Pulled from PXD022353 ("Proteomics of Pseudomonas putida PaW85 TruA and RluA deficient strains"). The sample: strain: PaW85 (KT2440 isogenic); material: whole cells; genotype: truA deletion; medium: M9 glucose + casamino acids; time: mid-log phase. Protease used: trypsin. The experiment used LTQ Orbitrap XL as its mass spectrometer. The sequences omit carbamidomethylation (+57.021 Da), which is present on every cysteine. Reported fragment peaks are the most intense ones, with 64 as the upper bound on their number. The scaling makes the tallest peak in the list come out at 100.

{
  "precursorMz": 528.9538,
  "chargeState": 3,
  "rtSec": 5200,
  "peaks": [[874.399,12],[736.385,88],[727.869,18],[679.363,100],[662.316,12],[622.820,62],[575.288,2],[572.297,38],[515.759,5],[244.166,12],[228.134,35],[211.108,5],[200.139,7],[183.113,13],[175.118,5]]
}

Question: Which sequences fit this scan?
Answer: INLTIRPDSQSGQR (secure)

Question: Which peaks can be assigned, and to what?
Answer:
y1: 175.118
y5: 575.288
y6: 662.316
y8: 874.399
y9++: 515.759
y10++: 572.297
y11++: 622.820
y12++: 679.363
y13++: 736.385
b2: 228.134
y13-NH3++: 727.869
b2-NH3: 211.108
a2: 200.139

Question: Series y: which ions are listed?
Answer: y1, y5, y6, y8, y9, y10, y11, y12 and y13.

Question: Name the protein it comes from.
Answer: Curved DNA-binding protein (cbpA, Q88DH7), residues 251 to 264.

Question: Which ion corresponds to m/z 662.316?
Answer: The signal at m/z 662.316 is annotated y6: the last 6 residues (SQSGQR), charge 1+.

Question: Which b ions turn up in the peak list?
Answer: b2.